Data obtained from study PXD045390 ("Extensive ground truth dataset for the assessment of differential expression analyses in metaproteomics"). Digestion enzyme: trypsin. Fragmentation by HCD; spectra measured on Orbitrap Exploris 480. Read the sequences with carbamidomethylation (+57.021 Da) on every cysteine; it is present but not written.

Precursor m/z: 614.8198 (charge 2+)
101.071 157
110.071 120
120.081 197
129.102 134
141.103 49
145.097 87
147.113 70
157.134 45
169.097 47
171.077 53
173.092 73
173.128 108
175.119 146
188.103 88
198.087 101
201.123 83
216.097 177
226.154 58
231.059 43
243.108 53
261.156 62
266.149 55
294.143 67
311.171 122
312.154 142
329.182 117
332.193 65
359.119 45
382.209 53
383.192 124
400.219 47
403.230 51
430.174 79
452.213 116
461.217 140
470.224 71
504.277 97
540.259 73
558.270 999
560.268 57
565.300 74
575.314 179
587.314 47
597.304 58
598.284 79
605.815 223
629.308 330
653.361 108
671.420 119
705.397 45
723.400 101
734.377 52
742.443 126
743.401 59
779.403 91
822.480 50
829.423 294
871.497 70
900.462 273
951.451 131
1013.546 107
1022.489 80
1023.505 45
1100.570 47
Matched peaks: y1 +K 147.11, y4 +PGC 461.22, y5 +P 558.27, y6 +A 629.31, y8 +SL 829.42, y9 +A 900.46, y10 +L 1013.55, y11 +S 1100.57, b2 +QS 216.10, b3 +L 329.18, b4 +A 400.22, y1-H2O 129.10, b2-H2O 198.09, b3-H2O 311.17, b3-NH3 312.15, b4-H2O 382.21, b4-NH3 383.19, b5-NH3 470.22, b7-H2O 653.36, a1 101.07, a2 188.10, prec-H2O++ 605.82, int AP-CO 141.10, int AP 169.10, int SL-CO 173.13, int SL 201.12, int APP 266.15
Assignment: QSLASLAPPGCK
P(correct): 99%
Mods: only the fixed ones; Monoisotopic mass: 1227.6282 Da; Error: -2.5 ppm; Intensity explained: 59%; Bond coverage: 8 of 11; Observed mass: 1227.625 Da